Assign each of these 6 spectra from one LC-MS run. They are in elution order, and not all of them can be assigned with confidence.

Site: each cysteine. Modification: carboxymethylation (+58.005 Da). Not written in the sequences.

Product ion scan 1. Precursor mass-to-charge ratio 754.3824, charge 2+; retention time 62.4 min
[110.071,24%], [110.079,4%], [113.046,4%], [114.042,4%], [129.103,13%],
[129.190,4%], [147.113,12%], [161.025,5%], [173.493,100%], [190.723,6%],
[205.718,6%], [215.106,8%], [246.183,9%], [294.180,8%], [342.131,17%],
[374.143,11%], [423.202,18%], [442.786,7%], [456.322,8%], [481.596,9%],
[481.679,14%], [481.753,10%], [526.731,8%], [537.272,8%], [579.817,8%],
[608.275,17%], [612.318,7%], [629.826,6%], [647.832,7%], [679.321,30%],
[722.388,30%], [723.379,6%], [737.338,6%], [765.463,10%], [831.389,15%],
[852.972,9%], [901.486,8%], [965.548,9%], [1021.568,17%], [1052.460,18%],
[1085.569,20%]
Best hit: [Formyl]-SVAHGQAPEM[Oxidation]PLVK
How sure: toss-up, 55%
Close rivals: S[Formyl]VAHGQAPEM[Oxidation]PLVK (long shot, 25%)
Too few site-determining ions to place the modification firmly.
Species: Homo sapiens
Identified fragments, taking the likeliest candidate:
b7 679.321
precursor-CH4SO++ 722.388
H immonium 110.071
y10 1085.569
b4 423.202
b10 1052.460
b6 608.275
y1-H2O 129.103
y1 147.113
int PEM[Oxidation] 374.143
y2 246.183
b2 215.106
y4 456.322
b10++ 526.731

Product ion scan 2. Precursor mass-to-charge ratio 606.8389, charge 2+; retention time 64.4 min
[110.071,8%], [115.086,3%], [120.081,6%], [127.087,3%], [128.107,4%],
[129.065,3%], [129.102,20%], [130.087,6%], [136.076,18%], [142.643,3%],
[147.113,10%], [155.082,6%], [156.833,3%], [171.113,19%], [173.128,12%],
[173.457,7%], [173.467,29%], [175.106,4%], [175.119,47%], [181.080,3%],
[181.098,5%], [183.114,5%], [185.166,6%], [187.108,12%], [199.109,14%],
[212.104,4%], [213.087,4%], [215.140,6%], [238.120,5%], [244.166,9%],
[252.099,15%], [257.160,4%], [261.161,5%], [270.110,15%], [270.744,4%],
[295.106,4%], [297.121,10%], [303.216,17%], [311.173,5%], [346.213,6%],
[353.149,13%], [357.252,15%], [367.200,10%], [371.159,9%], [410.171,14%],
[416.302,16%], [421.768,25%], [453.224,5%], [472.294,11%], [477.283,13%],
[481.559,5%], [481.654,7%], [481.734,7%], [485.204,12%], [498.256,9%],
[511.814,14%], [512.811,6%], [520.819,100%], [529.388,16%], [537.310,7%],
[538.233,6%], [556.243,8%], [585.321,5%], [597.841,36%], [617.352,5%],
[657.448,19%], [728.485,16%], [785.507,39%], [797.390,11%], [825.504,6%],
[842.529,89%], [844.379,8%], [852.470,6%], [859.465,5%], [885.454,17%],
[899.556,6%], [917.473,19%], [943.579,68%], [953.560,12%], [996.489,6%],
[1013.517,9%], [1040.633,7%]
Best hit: [Formyl]-GSPTGGAQLLKR
How sure: very likely, 85%
Close rivals: none
Monoisotopic mass: 1211.6622 Da
Precursor error: +0.8 ppm
Matched intensity: 62%
Bond coverage: 10 of 11
Species: Homo sapiens
Identified fragments:
y10++ 520.819
y8 842.529
y9 943.579
y1 175.119
y7 785.507
precursor-H2O++ 597.841
y8++ 421.768
y5 657.448
int PT-CO 171.113
y2 303.216
y6 728.485
y3 416.302
y4 529.388
b3-H2O 252.099
b3 270.110
int PT 199.109
b5-H2O 410.171
y10-H2O++ 511.814
b4-H2O 353.149
b6 485.204
y9++ 472.294
b9 797.390
b4 371.159
b7 556.243
y10 1040.633
y8-NH3 825.504
b7-H2O 538.233
int PT-H2O 181.098
int GA 129.065

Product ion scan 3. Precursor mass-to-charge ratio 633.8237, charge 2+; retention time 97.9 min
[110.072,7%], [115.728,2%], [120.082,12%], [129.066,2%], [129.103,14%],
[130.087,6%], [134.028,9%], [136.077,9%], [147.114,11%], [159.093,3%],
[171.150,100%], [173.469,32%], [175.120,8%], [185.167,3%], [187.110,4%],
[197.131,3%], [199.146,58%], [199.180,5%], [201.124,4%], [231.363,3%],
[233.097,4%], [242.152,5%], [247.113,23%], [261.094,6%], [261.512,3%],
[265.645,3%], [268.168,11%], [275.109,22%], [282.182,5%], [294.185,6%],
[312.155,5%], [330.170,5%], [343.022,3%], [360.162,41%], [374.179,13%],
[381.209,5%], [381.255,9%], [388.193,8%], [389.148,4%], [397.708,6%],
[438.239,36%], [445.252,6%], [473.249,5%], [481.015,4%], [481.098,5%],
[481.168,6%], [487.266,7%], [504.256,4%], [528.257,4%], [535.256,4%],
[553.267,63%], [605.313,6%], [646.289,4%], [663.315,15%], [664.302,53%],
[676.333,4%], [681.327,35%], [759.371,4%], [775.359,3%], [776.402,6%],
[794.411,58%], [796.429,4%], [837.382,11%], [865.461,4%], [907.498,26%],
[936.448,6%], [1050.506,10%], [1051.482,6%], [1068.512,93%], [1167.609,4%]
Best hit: VVCLIQN[Deamidated]GSFK
How sure: near certain, 99%
Close rivals: none
Monoisotopic mass: 1265.6326 Da
Precursor error: +0.2 ppm
Matched intensity: 77%
Bond coverage: 8 of 10
Species: Homo sapiens
Identified fragments:
a2 171.150
y9 1068.512
y5 553.267
y7 794.411
b2 199.146
y6-NH3 664.302
b3 360.162
y4 438.239
y6 681.327
y8 907.498
int CL-CO 247.113
int CL 275.109
y6-H2O 663.315
y1-H2O 129.103
int VCL 374.179
F immonium 120.082
y1 147.114
y9-H2O 1050.506
int CLI 388.193
int VCLI 487.266
y9-NH3 1051.482
y1-NH3 130.087
int VC 261.094
y7++ 397.708
y2 294.185
a4 445.252
y7-H2O 776.402
b4 473.249
int IQ 242.152
int VC-CO 233.097
y5-H2O 535.256

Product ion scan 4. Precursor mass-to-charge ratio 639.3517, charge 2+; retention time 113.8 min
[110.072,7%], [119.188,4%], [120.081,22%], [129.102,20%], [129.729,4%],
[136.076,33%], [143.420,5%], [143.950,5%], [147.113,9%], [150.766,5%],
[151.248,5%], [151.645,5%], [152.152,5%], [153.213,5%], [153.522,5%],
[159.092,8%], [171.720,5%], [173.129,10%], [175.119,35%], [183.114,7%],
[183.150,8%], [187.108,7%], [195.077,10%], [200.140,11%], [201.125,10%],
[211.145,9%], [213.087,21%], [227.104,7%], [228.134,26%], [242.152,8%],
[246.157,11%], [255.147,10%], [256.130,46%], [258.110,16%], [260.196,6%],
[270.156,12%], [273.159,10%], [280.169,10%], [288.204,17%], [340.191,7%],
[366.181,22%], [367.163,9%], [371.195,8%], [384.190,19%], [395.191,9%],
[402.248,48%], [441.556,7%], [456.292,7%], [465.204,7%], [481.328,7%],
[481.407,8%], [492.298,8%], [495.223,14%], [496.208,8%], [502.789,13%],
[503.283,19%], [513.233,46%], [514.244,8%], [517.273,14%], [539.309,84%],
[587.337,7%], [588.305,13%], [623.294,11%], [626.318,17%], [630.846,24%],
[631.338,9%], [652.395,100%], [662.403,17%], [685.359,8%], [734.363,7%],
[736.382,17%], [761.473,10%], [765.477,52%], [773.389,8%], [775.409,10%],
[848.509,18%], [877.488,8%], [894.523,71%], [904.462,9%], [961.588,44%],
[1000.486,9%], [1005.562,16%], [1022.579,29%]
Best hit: [Formyl]-NLQEILHGAVR
How sure: likely, 65%
Close rivals: none
Identified fragments:
y6 652.395
y5 539.309
y8 894.523
y7 765.477
y4 402.248
b2 256.130
b4 513.233
y1 175.119
y9 1022.579
a2 228.134
precursor-NH3++ 630.846
b3-H2O 366.181
y9-NH3++ 503.283
b3 384.190
b5 626.318
int QE 258.110
y9-NH3 1005.562
b4-H2O 495.223
y9-H2O++ 502.789
y5++ 270.156
b3-NH3 367.163
int LQ 242.152
int LQE 371.195
b4-NH3 496.208
y8-NH3 877.488
H immonium 110.072

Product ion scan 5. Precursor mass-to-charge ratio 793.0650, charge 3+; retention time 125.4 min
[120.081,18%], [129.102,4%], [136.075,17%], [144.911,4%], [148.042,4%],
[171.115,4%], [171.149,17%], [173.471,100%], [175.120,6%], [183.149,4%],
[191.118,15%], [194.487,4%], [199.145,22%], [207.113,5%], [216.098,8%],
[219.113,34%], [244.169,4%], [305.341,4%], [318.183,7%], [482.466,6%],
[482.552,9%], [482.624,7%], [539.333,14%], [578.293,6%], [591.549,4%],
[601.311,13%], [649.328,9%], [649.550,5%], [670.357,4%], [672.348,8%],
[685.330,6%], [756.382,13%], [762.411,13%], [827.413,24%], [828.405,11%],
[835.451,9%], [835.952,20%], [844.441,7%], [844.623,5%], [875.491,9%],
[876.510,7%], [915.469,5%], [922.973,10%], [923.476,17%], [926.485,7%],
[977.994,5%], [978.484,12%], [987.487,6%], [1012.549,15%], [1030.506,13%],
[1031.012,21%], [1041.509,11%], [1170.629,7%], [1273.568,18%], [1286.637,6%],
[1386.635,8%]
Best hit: FAVS[Formyl]QM[Oxidation]SALLDSAHLLASSTQR
How sure: toss-up, 60%
Close rivals: FAVSQM[Oxidation]S[Formyl]ALLDSAHLLASSTQR (long shot, 25%)
Too few site-determining ions to place the modification firmly.
Species: Homo sapiens
Identified fragments, taking the likeliest candidate:
b2 219.113
y19++ isotope 1031.012
F immonium 120.081
y9 1012.549
a2 191.118
y19++ 1030.506
y7 762.411
b19-H2O++ 978.484
y6 649.328
y16++ 835.451
y8 875.491
y11 1170.629
b3 318.183
y5 578.293
y1 175.120
b19++ 987.487

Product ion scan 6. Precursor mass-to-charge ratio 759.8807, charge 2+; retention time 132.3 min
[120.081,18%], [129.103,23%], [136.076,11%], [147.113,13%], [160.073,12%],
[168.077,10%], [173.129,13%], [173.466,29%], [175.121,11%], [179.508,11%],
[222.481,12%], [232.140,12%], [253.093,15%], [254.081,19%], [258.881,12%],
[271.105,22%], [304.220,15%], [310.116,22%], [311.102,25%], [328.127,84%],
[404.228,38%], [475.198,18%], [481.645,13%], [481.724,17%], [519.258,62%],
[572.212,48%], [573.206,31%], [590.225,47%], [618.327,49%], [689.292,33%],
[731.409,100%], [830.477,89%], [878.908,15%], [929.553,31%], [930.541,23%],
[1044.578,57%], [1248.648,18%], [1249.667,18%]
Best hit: [Formyl]-NQGFDVVLVDTAGR
How sure: very likely, 85%
Close rivals: none
Monoisotopic mass: 1517.7474 Da
Precursor error: -0.4 ppm
Matched intensity: 77%
Bond coverage: 11 of 13
Species: Homo sapiens
Identified fragments:
y7 731.409
y8 830.477
b3 328.127
y5 519.258
y10 1044.578
y6 618.327
b5-H2O 572.212
b5 590.225
y4 404.228
b6 689.292
y9 929.553
b5-NH3 573.206
b3-NH3 311.102
b2 271.105
b3-H2O 310.116
b2-NH3 254.081
y12 1248.648
b4 475.198
F immonium 120.081
b2-H2O 253.093
y2 232.140
y1 175.121

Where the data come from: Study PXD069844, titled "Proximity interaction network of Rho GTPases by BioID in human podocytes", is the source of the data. The sample material stems from Homo sapiens. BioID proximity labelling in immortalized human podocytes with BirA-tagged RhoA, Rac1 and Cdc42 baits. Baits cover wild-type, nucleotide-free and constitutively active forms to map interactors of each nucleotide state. Doxycycline-induced BirA-Rho GTPase, 50 uM biotin 16 h, RIPA lysis, streptavidin pulldown, gel stacking band, trypsin digestion, nanoLC 3 h gradient, Orbitrap Fusion HCD, Mascot search. The peptides come from proteins digested with trypsin. Tandem mass spectra were obtained on Orbitrap Fusion.